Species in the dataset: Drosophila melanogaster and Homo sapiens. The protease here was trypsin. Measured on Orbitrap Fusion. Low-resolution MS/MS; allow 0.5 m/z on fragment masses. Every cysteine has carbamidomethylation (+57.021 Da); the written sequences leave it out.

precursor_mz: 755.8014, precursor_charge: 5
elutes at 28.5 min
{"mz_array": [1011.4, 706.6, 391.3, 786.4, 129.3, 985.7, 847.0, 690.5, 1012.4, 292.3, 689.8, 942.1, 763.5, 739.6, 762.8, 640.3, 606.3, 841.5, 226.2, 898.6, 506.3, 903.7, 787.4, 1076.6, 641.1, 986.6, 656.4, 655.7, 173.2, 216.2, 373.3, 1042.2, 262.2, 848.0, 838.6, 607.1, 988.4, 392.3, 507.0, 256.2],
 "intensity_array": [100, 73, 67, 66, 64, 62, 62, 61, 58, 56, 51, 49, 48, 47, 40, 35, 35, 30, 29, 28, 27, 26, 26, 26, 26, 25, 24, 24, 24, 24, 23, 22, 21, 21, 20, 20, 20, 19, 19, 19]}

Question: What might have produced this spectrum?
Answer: {"YKVPDGYKAEQVVSQLSSDGVLTVSIPKPQAVEDK": "99%"}

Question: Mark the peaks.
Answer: y2 262.2 | y7 786.4 | y9 1011.4 | y9 2+ 506.3 | y11 2+ 606.3 | y13 2+ 706.6 | y17 2+ 898.6 | y18 2+ 942.1 | y19 2+ 985.7 | y20 2+ 1042.2 | b2 292.3 | b11 2+ 640.3 | b13 2+ 739.6 | b15 2+ 847.0 | b16 2+ 903.7 | b20 2+ 1076.6 | y1-H2O 129.3 | b3-H2O or y3-H2O 373.3 | y3 or b3 391.3 | y7 M+1 787.4 | y9 M+1 1012.4

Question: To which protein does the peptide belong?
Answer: Heat shock protein 26 (Hsp26, P02517, Drosophila melanogaster), residues 136 to 170.

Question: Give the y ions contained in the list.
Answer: y2, y7, y9, y11, y13, y17, y18, y19 and y20.